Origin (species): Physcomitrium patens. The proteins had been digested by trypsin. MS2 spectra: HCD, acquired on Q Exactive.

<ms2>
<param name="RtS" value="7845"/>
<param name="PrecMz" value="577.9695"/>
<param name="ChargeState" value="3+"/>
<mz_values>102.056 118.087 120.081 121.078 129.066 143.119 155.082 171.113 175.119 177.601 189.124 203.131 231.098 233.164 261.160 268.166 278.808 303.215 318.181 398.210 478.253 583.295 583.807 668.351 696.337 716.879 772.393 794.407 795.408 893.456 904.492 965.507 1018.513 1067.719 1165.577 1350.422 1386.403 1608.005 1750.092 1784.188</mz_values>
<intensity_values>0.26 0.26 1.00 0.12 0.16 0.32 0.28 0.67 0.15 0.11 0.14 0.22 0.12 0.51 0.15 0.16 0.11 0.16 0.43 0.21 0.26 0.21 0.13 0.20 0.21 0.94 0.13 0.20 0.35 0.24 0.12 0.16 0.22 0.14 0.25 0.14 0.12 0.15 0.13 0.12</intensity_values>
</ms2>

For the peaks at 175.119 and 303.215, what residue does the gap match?
The gap amounts to 128.096; the matching residue is lysine (K) at residue mass 128.095.

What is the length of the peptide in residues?
15 residues.

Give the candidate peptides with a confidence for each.
IGEPGIFNELETEKR (0.99)

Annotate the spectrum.
mz,ion
175.12,y_1+ +R
303.22,y_2+ +K
1018.51,y_8+
1165.58,y_9+ +F
583.30,y_9++
668.35,y_11++ +GI
716.88,y_12++ +P
478.25,y_12+++
171.11,b_2+ +IG
772.39,y_13-H2O++
143.12,a_2+
155.08,int. PG
231.10,int. ET
233.16,int. IF-CO
261.16,int. IF
268.17,int. PGI
318.18,int. GIF
102.06,imm E
120.08,imm F